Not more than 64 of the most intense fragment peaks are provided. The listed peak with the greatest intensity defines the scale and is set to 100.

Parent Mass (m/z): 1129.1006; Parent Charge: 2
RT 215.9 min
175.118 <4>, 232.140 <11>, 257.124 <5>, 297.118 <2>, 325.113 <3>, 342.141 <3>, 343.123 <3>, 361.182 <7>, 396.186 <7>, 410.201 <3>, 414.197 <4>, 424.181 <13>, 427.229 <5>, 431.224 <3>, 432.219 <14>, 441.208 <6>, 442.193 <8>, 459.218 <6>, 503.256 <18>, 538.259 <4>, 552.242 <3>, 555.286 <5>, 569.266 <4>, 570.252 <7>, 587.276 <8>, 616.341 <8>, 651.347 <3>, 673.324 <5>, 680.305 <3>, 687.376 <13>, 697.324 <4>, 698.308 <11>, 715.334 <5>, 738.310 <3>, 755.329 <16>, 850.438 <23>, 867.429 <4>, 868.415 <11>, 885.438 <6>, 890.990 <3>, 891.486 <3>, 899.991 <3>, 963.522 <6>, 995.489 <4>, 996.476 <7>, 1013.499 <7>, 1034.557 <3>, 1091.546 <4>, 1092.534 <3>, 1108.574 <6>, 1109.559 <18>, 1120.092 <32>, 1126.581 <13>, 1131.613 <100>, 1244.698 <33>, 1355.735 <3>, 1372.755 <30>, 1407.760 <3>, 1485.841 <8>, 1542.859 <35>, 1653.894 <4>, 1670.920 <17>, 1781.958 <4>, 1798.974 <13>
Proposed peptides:
- QGSSVQQGLQLPAIYALAAEGR | 99%
Elemental formula: C98H161N29O32; Theoretical neutral mass: 2256.1862 Da; Precursor mass error: +0.2 ppm; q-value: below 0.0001; Observed mass: 2256.187 Da
Labelled peaks: 175.118: y1 | 232.140: y2 | 257.124: QQ internal | 342.141: b4-H2O | 343.123: b4-NH3 | 361.182: y3 | 427.229: QQGL internal | 431.224: a5 | 432.219: y4 | 441.208: b5-H2O | 442.193: b5-NH3 | 459.218: b5 | 503.256: y5 | 569.266: b6-H2O | 570.252: b6-NH3 | 587.276: b6 | 616.341: y6 | 687.376: y7 | 697.324: b7-H2O | 698.308: b7-NH3 | 715.334: b7 | 755.329: b8-NH3 | 850.438: y8 | 867.429: b9-H2O | 868.415: b9-NH3 | 885.438: b9 | 890.990: y17-H2O^2 | 891.486: y17-NH3^2 | 899.991: y17^2 | 963.522: y9 | 995.489: b10-H2O | 996.476: b10-NH3 | 1013.499: b10 | 1034.557: y10 | 1108.574: b11-H2O | 1109.559: b11-NH3 | 1120.092: precursor-H2O^2 | 1126.581: b11 | 1131.613: y11 | 1244.698: y12 | 1355.735: y13-NH3 | 1372.755: y13 | 1407.760: b14 | 1485.841: y14 | 1542.859: y15 | 1653.894: y16-NH3 | 1670.920: y16 | 1781.958: y17-NH3 | 1798.974: y17

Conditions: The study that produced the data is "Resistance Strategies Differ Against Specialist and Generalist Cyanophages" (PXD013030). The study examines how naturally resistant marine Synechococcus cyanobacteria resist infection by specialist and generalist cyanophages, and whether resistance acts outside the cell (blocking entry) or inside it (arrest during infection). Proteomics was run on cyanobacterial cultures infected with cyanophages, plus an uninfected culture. Proteolysis: trypsin. Instrument: Q Exactive (fragmentation by HCD).